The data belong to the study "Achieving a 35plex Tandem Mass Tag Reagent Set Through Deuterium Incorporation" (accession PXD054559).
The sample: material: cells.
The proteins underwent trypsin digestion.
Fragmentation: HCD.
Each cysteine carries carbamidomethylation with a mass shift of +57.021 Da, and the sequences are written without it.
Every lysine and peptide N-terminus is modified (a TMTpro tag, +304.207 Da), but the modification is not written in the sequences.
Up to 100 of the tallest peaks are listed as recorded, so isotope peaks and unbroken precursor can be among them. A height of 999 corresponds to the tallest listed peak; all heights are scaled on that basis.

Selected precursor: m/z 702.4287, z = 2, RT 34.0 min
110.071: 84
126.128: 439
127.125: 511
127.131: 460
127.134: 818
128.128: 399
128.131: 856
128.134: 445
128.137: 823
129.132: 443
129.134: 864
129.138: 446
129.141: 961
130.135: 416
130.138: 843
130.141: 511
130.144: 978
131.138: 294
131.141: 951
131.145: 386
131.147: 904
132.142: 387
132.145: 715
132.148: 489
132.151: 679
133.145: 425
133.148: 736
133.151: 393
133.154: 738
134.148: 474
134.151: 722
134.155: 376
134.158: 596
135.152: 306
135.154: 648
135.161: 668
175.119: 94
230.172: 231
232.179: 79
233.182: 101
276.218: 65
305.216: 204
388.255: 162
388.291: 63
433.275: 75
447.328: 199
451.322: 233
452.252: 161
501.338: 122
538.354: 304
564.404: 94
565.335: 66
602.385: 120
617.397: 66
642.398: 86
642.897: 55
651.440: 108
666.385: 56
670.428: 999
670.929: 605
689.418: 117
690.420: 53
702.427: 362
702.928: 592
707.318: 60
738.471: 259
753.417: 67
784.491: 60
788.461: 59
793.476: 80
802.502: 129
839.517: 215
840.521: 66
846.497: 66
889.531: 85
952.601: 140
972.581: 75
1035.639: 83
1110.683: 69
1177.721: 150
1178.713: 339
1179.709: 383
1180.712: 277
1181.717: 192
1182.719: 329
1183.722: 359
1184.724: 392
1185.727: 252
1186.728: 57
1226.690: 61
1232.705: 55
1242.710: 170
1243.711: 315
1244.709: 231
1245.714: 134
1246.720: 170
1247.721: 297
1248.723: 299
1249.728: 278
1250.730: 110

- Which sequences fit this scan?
    M[Oxidation]ITSLSK (very high)

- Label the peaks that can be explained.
    451.322 y1+
  538.354 y2+
  651.440 y3+
  738.471 y4+
  839.517 y5+
  952.601 y6+
  452.252 b1+
  565.335 b2+
  666.385 b3+
  753.417 b4+
  501.338 b2-CH4SO+
  602.385 b3-CH4SO+
  689.418 b4-CH4SO+
  802.502 b5-CH4SO+
  889.531 b6-CH4SO+
  670.428 prec-CH4SO++
  702.427 prec++
  305.216 tag ion
  126.128 reporter
  127.125 reporter
  127.131 reporter
  127.134 reporter
  128.128 reporter
  128.131 reporter
  128.134 reporter
  128.137 reporter
  129.132 reporter
  129.134 reporter
  129.138 reporter
  129.141 reporter
  130.135 reporter
  130.138 reporter
  130.141 reporter
  130.144 reporter
  131.138 reporter
  131.141 reporter
  131.145 reporter
  131.147 reporter
  132.142 reporter
  132.145 reporter
  132.148 reporter
  132.151 reporter
  133.145 reporter
  133.148 reporter
  133.151 reporter
  133.154 reporter
  134.148 reporter
  134.151 reporter
  134.155 reporter
  134.158 reporter
  135.152 reporter
  135.154 reporter
  135.161 reporter
  670.929 prec-CH4SO++ isotope
  690.420 b4-CH4SO+ isotope
  702.928 prec++ isotope
  840.521 y5+ isotope

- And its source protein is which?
  DNA replication licensing factor MCM2 (MCM2, P49736), residues 463 to 469.